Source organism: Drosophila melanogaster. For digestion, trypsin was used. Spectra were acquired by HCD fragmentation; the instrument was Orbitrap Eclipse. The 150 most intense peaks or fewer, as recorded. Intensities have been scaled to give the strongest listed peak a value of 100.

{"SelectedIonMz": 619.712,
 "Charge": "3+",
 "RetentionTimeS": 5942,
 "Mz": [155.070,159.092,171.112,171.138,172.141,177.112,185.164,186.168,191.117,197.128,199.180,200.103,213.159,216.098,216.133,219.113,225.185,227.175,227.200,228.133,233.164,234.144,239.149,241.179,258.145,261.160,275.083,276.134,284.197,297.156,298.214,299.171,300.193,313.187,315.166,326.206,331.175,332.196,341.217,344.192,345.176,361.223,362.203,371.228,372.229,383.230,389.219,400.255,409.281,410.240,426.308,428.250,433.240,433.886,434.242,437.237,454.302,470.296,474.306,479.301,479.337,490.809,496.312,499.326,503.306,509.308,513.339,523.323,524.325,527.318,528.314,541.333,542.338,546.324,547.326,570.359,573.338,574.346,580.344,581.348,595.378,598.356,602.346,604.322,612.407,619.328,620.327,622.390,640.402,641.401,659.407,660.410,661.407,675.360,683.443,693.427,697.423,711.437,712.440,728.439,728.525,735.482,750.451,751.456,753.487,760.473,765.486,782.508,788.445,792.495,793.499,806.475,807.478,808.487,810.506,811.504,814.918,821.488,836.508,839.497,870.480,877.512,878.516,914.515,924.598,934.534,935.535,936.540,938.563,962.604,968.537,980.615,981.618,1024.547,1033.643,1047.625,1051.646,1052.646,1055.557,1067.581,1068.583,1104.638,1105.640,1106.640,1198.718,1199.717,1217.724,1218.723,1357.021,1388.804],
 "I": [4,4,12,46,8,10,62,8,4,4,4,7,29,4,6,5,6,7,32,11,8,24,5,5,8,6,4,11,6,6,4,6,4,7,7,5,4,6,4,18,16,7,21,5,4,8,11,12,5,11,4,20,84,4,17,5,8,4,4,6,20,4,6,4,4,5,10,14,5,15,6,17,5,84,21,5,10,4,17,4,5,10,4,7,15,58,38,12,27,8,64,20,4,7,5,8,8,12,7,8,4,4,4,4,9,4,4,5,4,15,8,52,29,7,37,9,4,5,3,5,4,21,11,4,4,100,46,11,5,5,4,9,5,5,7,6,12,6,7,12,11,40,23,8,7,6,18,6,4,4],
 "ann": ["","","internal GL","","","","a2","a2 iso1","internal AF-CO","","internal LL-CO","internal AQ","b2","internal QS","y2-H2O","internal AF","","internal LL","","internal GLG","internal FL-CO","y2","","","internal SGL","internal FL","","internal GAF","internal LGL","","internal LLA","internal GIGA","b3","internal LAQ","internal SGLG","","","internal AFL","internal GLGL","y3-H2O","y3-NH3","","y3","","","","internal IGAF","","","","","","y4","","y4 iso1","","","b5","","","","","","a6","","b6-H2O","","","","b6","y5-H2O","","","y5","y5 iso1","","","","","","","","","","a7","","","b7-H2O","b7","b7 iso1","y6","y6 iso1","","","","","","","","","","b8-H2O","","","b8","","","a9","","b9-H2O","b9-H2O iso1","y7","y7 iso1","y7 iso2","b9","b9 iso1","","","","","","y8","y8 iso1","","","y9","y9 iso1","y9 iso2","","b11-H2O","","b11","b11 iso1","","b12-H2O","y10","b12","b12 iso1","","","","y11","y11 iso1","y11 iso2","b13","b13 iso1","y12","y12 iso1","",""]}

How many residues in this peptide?
It has 19 residues.

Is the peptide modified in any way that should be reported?
No, none.

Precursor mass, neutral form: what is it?
M = (m/z − 1.00728) × 3 = 1856.114 Da.

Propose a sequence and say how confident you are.
LVSGLGLLGIGAFLLAQSK
Confidence in the match: 99%